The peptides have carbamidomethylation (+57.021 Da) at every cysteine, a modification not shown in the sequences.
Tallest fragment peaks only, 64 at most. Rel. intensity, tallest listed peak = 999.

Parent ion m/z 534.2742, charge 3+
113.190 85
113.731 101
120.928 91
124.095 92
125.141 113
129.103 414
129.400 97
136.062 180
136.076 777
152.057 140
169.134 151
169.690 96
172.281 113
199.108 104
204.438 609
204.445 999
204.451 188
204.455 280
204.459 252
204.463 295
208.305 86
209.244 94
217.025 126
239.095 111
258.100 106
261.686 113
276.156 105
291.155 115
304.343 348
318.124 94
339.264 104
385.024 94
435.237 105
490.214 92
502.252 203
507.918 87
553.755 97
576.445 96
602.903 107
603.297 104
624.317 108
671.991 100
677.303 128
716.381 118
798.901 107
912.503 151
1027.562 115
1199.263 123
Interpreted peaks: 276.156 y2 +EK; 502.252 y4 +PE; 603.297 y5 +T; 716.381 y6 +L; 912.503 y8 +PV; 490.214 b4; 129.103 y1-18
Candidate peptides:
#1 HHQSQAPVLTPEEK, fairly confident
Molecular formula: C69H109N21O23
Calculated mass: 1599.8005 Da
Mass error: +0.2 ppm
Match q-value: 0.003
Order taken from the database: H1-S4, Q5-A6, P7-V8, P11-E12, E13-K14

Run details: The peptides come from proteins digested with trypsin. The data come from Q Exactive.